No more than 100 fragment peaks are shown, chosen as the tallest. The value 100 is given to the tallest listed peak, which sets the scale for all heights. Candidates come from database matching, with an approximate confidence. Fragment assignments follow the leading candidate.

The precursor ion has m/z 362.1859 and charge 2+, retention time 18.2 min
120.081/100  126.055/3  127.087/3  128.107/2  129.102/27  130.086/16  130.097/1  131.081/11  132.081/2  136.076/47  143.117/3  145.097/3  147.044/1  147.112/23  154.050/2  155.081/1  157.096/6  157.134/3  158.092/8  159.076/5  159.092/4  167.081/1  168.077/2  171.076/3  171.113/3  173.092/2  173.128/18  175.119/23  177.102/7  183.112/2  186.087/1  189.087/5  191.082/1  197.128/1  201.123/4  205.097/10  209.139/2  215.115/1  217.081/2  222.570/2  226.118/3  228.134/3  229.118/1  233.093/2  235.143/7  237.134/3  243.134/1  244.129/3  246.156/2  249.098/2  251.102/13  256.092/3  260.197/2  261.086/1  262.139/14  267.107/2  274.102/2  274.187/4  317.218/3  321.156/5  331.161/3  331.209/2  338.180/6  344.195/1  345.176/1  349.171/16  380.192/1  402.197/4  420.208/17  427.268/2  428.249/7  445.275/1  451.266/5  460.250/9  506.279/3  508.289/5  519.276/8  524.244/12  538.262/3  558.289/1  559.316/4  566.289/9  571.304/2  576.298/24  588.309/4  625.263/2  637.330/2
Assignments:
147.11 → y1 +K
262.14 → y2 +D
349.17 → y3 +S
420.21 → y4 +A
519.28 → y5 +V
576.30 → y6 +G
205.10 → b2 +FG
129.10 → y1-H2O
130.09 → y1-NH3
244.13 → y2-H2O
331.16 → y3-H2O
402.20 → y4-H2O
558.29 → y6-H2O
177.10 → a2
131.08 → AS-CO internal
143.12 → VA-CO internal
157.10 → GV internal
159.08 → AS internal
171.11 → VA internal
228.13 → GVA internal
256.09 → ASD-H2O internal
274.10 → ASD internal
120.08 → F immonium
Call: FGVASDK
Estimated confidence: firm
Modifications: none
Chemical formula: C32H50N8O11
Calculated monoisotopic mass: 722.3599 Da
Mass error: -3.7 ppm
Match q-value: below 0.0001
Source protein: Pericentriolar material 1 protein (Pcm1, Q9R0L6)
Species: Mus musculus
Measured neutral mass: 722.357 Da
Order taken from the database: none

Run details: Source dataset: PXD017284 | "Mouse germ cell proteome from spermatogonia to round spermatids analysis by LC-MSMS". The sample was taken from Mus musculus. Conditions of this sample: material: male germ cells; time: round spermatids; fraction: fraction 1. Proteins were subjected to digestion with trypsin. Spectra were acquired by HCD fragmentation; the instrument was Q Exactive HF.